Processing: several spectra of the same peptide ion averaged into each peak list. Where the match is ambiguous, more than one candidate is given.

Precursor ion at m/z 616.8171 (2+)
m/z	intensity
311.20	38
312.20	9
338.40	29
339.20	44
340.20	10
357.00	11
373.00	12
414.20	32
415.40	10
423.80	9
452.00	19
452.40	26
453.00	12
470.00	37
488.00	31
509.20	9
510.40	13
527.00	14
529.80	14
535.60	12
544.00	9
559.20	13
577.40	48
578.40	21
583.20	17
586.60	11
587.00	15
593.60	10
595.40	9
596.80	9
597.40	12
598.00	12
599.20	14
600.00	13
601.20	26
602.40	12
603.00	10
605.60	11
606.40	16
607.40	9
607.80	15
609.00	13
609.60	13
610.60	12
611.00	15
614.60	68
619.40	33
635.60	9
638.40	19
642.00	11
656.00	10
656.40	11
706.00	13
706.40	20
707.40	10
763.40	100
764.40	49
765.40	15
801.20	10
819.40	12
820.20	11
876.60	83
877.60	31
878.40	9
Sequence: EAGVLGEYPAAR (99%)
Molecular formula: C54H85N15O18 | Monoisotopic mass: 1231.6197 Da | Backbone bonds with an ion: 5 of 11 | Stretches of unproven order: E1-V4, P9-R12
Identified fragments:
y4: 414.20
y5: 577.40
y6: 706.40
y7: 763.40
y8: 876.60
b7: 656.40
b8: 819.40
b4-H2O: 339.20
b5-H2O: 452.40
b7-H2O: 638.40
precursor-H2O²⁺: 607.80
y4 isotope: 415.40
y5 isotope: 578.40
y6 isotope: 707.40
y7 isotope: 764.40
y8 isotope: 877.60

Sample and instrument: The origin of the sample is Danio rerio. Fragmentation was done with CID. The fragment scans are low resolution (about ±0.5 m/z).